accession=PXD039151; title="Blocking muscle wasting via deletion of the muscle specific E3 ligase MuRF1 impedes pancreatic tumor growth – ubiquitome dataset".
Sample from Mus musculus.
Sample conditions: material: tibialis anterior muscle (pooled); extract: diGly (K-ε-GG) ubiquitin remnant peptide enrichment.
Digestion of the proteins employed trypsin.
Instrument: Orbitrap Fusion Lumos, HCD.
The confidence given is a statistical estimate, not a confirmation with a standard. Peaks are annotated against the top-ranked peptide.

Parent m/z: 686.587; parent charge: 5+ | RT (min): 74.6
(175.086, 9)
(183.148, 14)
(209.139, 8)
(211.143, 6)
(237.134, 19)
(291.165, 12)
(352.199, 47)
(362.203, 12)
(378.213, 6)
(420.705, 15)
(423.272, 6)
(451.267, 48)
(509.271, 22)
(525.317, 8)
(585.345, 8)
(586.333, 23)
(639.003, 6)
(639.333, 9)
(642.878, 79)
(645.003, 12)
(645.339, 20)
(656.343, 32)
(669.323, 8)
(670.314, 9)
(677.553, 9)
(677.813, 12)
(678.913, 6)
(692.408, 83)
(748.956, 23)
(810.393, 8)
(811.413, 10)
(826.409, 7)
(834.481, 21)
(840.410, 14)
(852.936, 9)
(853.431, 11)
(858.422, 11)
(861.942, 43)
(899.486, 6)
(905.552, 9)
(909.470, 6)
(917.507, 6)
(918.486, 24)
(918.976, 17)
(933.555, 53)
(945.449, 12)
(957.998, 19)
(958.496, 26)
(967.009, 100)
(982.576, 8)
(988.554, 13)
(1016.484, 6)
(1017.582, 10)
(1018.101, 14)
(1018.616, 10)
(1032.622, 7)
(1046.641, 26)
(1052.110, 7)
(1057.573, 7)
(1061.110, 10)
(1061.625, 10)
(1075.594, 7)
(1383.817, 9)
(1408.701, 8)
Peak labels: 967.009 is y18++, 692.408 is b13++, 642.878 is b12++, 451.267 is b4+, 352.199 is b3+, 861.942 is y16++, 656.343 is y6+, 958.496 is y18-NH3++, 918.486 is y17++, 748.956 is b14++, 586.333 is b11++, 509.271 is y5+, 645.339 is y18+++ isotope, 957.998 is y18-H2O++, 237.134 is int(HV), 420.705 is y7-H2O++, 183.148 is int(PI-CO), 840.410 is y7-H2O+, 945.449 is y8+, 362.203 is y4+, 291.165 is y3+, 645.003 is y18+++, 853.431 is y16-NH3++, 858.422 is y7+, 811.413 is y15++, 852.936 is y16-H2O++, 1383.817 is b13+, 525.317 is int(PITGR), 1408.701 is y13+, 209.139 is int(HV-CO), 423.272 is a4+, 211.143 is int(PI), 909.470 is y17-H2O++, 1016.484 is y9+
Peptide: TIHVPAGRPIELVIPITGRPPPTASW(+15.99)FFAGSK (confidence 90%)
Calculated monoisotopic mass: 3427.8769 Da; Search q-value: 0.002; Protein: Titin (Ttn, A2ASS6); Protein positions: 31536-31567; Organism: Mus musculus; Measured neutral mass: 3427.899 Da; Order not fixed by the main ion series: T1-H3, P5-E11, G18-R19, P20-T23, G30-K32